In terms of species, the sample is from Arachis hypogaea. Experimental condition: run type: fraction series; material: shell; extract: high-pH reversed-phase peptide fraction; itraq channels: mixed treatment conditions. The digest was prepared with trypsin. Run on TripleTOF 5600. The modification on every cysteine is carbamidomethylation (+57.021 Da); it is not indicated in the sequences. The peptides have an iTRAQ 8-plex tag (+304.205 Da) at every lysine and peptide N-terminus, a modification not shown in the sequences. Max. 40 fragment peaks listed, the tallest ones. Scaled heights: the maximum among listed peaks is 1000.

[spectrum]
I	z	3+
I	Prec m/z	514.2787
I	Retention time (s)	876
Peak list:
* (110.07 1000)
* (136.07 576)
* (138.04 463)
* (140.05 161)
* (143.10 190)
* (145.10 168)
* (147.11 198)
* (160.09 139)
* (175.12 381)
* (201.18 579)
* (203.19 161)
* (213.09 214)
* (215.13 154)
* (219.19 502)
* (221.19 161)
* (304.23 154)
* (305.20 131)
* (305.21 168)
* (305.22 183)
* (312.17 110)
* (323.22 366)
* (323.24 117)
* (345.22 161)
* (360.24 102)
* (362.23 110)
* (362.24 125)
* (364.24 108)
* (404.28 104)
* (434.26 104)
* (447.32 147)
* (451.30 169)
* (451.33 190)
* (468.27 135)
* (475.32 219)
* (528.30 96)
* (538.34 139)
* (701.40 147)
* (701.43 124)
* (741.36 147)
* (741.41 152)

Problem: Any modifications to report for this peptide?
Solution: No, nothing to report.

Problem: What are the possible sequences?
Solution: YGSEVYIIHR
Chance of being right: 0.98
Other candidates: none in contention

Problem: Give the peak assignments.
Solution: 110.07 immonium H | 136.07 immonium Y | 175.12 y1 | 701.40 y5 | 741.36 b4 | 538.34 y4 | 468.27 b1 | 312.17 y2 | 528.30 y9-H2O^2+

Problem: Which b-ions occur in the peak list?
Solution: b1 and b4.

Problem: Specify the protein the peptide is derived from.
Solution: Thioredoxin reductase (Ahy_Scaffold1g107240, A0A444WV29), residues 218 to 227.

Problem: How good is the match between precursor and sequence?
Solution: Calculated m/z: 514.2857; error: -13.6 ppm.

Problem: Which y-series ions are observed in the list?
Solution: y1, y2, y4 and y5.